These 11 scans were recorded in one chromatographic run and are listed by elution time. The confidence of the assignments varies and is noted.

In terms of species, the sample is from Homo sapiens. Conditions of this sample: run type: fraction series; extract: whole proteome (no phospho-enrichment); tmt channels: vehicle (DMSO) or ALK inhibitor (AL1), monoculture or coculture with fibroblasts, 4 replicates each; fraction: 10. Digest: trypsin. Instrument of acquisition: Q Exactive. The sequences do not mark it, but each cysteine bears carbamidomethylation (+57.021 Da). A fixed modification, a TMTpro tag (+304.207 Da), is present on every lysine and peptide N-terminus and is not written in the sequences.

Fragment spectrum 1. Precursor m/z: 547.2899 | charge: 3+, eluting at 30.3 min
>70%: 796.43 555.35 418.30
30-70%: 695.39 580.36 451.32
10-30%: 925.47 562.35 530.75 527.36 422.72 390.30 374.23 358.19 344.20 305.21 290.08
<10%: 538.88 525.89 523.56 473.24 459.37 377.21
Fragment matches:
y1+ +K	451.32
y2+ +E	580.36
y3+ +D	695.39
y4+ +T	796.43
y5+ +E	925.47
b1+ +I	418.30
b2+ +H	555.35
b3++ +C	358.19
b4++ +E	422.72
b5++ +T	473.24
b6++ +D	530.75
y2-H2O+	562.35
a1+	390.30
a2+	527.36
internal-CE	290.08
intact tag	305.21
Best hit: IHCETDEK
ID confidence: very high
Other possibilities: -

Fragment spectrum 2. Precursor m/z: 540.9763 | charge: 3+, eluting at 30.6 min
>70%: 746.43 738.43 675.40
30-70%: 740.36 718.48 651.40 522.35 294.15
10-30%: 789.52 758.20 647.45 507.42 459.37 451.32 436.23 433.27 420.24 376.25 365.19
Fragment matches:
y1+ +K	451.32
y2+ +A	522.35
y3+ +E	651.40
y4+ +S	738.43
b1+ +A	376.25
b2+ +G	433.27
b4+ +IE	675.40
b5+ +A	746.43
Best hit: AGIEAHSEAK
ID confidence: very high
Other possibilities: -

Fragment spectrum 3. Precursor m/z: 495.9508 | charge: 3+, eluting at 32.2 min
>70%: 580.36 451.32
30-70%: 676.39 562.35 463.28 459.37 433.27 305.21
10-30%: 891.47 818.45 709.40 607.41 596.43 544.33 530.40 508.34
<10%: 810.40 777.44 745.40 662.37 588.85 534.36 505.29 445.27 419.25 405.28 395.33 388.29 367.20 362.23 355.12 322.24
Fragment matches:
y1+ +K	451.32
y2+ +E	580.36
y3+ +E	709.40
b1+ +G	362.23
b2+ +T	463.28
b3+ +V	562.35
b4+ +N	676.39
b5+ +T	777.44
b2-H2O+	445.27
a3+	534.36
intact tag	305.21
Best hit: GTVNTEEK
ID confidence: very high
Other possibilities: -

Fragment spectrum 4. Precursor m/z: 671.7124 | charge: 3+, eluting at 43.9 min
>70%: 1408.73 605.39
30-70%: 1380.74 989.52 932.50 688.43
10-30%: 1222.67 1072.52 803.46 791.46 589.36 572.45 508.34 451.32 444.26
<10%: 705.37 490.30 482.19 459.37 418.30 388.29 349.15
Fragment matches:
y1+ +K	451.32
y2+ +G	508.34
y3+ +P	605.39
y5+ +GE	791.46
b7+	1222.67
b9+ +GE	1408.73
a9+	1380.74
Best hit: QRDYILEGEPGK
ID confidence: high
Other possibilities: -

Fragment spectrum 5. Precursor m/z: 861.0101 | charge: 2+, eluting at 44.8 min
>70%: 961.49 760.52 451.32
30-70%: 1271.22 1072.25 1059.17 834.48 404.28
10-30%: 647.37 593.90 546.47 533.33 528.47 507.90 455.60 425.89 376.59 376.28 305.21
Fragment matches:
y1+ +K	451.32
y4+ +PVI	760.52
b1+ +V	404.28
b2+ +E	533.33
b3+ +N	647.37
b6+ +GQE	961.49
a1+	376.28
intact tag	305.21
Best hit: VENGQEPVIK
ID confidence: moderate
Other possibilities: -

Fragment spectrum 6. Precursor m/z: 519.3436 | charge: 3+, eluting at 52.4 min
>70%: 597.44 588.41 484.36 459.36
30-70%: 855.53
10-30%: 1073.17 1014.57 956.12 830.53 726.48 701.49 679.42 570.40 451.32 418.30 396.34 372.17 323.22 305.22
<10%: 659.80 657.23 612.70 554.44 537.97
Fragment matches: none made
Best hit: no peptide assigned

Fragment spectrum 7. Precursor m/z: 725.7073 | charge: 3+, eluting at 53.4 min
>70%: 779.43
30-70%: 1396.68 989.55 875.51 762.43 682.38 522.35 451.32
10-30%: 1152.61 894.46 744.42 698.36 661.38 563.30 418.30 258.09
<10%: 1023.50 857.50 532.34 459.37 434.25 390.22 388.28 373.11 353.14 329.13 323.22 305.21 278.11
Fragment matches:
y1+ +K	451.32
y2+ +A	522.35
y3+ +C	682.38
y4+ +P	779.43
y4++	390.22
y5+ +D	894.46
y6+ +E	1023.50
b1+ +I	418.30
b2+ +N	532.34
b3+ +E	661.38
b4+ +T	762.43
b5+ +I	875.51
b6+ +N	989.55
b7+ +Y	1152.61
b9+ +ED	1396.68
b4-H2O+	744.42
b5-H2O+	857.50
internal-PC	258.09
internal-NY	278.11
internal-PCA	329.13
internal-DPC	373.11
intact tag	305.21
Best hit: INETINYEDPCAK
ID confidence: high
Other possibilities: -

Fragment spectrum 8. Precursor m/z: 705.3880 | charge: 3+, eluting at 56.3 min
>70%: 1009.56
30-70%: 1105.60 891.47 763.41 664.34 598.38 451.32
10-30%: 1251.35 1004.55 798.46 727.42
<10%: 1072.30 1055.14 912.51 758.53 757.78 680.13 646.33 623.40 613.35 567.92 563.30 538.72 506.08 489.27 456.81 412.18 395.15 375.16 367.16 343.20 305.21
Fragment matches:
y1+ +K	451.32
y2+ +F	598.38
y3+ +E	727.42
y4+ +A	798.46
y5+ +N	912.51
y6+ +P	1009.56
b2+ +EE	563.30
b3+ +T	664.34
b4+ +V	763.41
b5+ +Q	891.47
b6+ +L	1004.55
b7+ +T	1105.60
b3-H2O+	646.33
internal-QLT	343.20
internal-PNAE	412.18
intact tag	305.21
Best hit: EETVQLTPNAEFK
ID confidence: very high
Other possibilities: -

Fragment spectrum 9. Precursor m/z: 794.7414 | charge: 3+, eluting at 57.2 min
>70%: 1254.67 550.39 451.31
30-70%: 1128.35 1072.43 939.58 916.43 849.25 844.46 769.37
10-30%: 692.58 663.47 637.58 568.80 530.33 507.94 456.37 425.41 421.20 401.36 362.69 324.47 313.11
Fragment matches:
y1+ +K	451.31
y2+ +V	550.39
y3+ +I	663.47
y5+ +FE	939.58
b4+	769.37
b5+ +F	916.43
Best hit: EGYDFHSSSEFEIVK
ID confidence: high
Other possibilities: -

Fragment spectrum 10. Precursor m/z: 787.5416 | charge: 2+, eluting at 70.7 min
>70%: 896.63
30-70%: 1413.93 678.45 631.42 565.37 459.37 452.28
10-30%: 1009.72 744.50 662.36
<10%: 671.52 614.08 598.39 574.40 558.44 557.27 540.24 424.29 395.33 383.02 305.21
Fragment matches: none made
Best hit: none found

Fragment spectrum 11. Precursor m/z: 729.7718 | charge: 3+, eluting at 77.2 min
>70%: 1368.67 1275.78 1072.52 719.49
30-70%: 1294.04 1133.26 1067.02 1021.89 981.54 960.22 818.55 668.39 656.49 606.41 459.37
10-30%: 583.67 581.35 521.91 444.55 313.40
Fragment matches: none made
Best hit: unassigned